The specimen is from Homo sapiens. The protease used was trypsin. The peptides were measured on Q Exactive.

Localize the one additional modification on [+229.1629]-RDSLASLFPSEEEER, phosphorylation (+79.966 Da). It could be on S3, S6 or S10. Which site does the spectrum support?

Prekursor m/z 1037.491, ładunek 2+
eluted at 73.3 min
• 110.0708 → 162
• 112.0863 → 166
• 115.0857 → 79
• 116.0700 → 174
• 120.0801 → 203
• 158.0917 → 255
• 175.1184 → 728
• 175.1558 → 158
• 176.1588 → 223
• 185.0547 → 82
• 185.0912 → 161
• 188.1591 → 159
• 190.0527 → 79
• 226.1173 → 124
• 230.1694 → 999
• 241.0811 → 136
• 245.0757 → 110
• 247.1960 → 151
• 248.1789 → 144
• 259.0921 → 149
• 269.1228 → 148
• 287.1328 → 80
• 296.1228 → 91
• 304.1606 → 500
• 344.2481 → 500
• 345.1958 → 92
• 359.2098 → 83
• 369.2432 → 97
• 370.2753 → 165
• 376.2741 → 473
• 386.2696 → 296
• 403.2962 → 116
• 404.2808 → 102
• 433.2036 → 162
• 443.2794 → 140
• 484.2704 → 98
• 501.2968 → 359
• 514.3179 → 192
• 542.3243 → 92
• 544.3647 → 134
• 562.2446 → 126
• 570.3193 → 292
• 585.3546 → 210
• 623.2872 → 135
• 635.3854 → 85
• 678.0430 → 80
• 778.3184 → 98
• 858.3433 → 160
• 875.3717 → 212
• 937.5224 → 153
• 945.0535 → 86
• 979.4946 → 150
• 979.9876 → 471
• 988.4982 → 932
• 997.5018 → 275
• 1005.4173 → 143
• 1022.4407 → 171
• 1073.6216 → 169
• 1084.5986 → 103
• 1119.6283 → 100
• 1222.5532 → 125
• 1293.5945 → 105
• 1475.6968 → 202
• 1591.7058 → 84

S3 is the modified position, so the peptide reads [+229.1629]-RDS[+79.9663]LASLFPSEEEER. Judged by y10 at 1222.5532 and y11 at 1293.5945, the fit is to S3 and not to S6. The modification must be on S3, not on S10, to fit y7 at 875.3717, y8 at 1022.4407 and y10 at 1222.5532.

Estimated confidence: 99%
Annotation: 175.1184 y1 | 304.1606 y2 | 433.2036 y3 | 562.2446 y4 | 778.3184 y6 | 875.3717 y7 | 1022.4407 y8 | 1222.5532 y10 | 1293.5945 y11 | 386.2696 b1 | 501.2968 b2 | 158.0917 y1-NH3 | 287.1328 y2-NH3 | 858.3433 y7-NH3 | 1005.4173 y8-NH3 | 1475.6968 y13-H3PO4 | 484.2704 b2-NH3 | 570.3193 b3-H3PO4 | 988.4982 prec-H3PO4 2+ | 185.0912 internal-PS | 241.0811 internal-EE-H2O | 259.0921 internal-EE | 112.0863 Imm-R-NH3 | 120.0801 Imm-F | 230.1694 cleaved tag